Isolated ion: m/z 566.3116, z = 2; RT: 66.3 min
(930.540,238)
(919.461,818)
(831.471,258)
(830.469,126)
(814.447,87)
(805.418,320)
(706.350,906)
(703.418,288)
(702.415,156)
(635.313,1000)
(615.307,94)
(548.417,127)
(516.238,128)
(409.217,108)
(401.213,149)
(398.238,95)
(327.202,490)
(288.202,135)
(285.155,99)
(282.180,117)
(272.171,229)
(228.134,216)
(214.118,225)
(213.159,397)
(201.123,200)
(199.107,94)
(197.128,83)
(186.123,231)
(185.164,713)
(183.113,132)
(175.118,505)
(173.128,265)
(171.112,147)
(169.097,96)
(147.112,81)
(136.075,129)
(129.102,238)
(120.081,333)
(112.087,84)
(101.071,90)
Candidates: {"VLNVAPEFSR": "99%"}
Modified residues: none | Backbone bonds with an ion: 6 of 9 | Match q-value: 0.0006 | Protein match: Collagen alpha-3(VI) chain (COL6A3, A0A2B4RUX8) | Residues: 8332-8341 | Protein's organism: Stylophora pistillata | Order taken from the database: V1-L2, P6-E7, F8-S9
Annotated peaks: y1 = 175.12; y3 = 409.22; y5 = 635.31; y6 = 706.35; y7 = 805.42; y8 = 919.46; b2 = 213.16; b3 = 327.20; a2 = 185.16; int(AP) = 169.10; int(VA) = 171.11; int(NV-28) = 186.12; int(NV) = 214.12; int(LN) = 228.13; int(NVA) = 285.16; int(LNVA) = 398.24; immonium R-17 = 112.09; immonium F = 120.08

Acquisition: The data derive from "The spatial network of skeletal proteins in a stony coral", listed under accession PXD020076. The origin of the sample is Stylophora pistillata. Conditions of this sample: material: skeleton (cleaned skeletal powder); treatment: BS3 cross-linking; extract: EDTA-insoluble skeletal organic matrix. Enzymatic digestion was performed using trypsin. Measurements were performed with Q Exactive HF as the instrument.